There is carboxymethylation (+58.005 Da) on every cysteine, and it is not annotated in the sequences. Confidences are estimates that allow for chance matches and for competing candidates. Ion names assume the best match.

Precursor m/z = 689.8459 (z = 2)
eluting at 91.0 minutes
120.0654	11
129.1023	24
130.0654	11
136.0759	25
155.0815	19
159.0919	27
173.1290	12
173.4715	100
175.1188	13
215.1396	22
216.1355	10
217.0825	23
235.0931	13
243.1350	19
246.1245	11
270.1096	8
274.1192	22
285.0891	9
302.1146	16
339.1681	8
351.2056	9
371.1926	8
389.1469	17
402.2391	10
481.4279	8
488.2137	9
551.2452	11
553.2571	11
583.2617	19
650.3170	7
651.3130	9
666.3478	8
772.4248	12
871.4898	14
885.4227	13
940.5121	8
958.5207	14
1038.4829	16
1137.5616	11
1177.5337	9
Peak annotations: 120.0654 is y1; 159.0919 is imm W; 216.1355 is b2; 217.0825 is y2-H2O; 235.0931 is y2; 371.1926 is IEQ internal; 389.1469 is SWD internal; 402.2391 is b4; 488.2137 is VSWD internal; 772.4248 is b7; 871.4898 is b8; 940.5121 is b9-H2O; 958.5207 is b9
Plausible peptides:
* SKSVIEQVSWDT - high
Mods: none
Theoretical neutral mass: 1377.6776 Da
Mass error: -0.3 ppm
Share of listed intensity explained: 28%
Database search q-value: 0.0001
Protein: Myosin phosphatase Rho-interacting protein (MPRIP, Q6WCQ1)
Species: Homo sapiens
Precursor neutral mass: 1377.677 Da
Stretches of unproven order: S1-K2, S3-V4, I5-Q7

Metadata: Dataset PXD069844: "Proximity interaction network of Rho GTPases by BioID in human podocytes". Derived from Homo sapiens. Experimental condition: material: immortalized podocytes, streptavidin pulldown; treatment: BioID bait Cdc42; genotype: wild type. Digested with trypsin. The instrument used was Orbitrap Fusion.